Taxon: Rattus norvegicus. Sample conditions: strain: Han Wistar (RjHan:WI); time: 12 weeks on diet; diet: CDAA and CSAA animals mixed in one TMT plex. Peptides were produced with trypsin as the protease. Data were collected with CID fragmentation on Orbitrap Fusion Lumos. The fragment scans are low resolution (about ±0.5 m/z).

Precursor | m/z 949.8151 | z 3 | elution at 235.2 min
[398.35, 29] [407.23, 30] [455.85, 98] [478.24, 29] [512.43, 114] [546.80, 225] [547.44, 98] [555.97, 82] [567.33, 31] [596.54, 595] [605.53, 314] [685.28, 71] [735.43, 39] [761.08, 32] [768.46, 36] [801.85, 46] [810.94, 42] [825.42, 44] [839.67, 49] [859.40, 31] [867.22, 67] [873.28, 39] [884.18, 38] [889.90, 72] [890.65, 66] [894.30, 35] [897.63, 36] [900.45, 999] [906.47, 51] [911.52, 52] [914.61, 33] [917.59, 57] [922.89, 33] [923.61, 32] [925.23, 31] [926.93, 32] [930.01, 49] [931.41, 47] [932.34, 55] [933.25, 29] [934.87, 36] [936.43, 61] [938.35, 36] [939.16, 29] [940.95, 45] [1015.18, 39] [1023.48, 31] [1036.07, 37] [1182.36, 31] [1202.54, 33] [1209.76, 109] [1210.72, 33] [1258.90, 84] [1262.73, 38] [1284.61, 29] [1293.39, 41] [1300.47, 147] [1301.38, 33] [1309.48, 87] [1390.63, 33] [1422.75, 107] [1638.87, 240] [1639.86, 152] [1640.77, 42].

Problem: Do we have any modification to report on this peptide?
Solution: Yes. Modification(s): a TMT 6/10/11-plex tag on the N-terminus.

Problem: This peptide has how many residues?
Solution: It contains 24 residues.

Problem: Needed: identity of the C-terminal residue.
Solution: Leucine or isoleucine, L/I.

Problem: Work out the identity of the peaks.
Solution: 398.35 is b5^2, 455.85 is b6^2, 512.43 is b7^2, 546.80 is b8-18^2, 555.97 is b8^2, 567.33 is b3, 596.54 is b9-18^2, 605.53 is b9^2, 761.08 is b12^2, 825.42 is b13^2, 889.90 is b14^2, 936.43 is y9-18, 1023.48 is b7, 1209.76 is b9 or y22^2, 1258.90 is b21^2, 1300.47 is b22-18^2, 1309.48 is b22^2, 1638.87 is y15, 1639.86 is y15 iso1

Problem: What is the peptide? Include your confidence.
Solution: (+229.16)-ISHLDDLSVPVDEEDPPEDALTVL, 0.99

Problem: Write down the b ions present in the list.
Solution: b3, b5, b6, b7, b8, b9, b12, b13, b14, b21 and b22.

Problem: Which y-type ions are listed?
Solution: y15.

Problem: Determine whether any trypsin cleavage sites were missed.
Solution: The peptide contains none.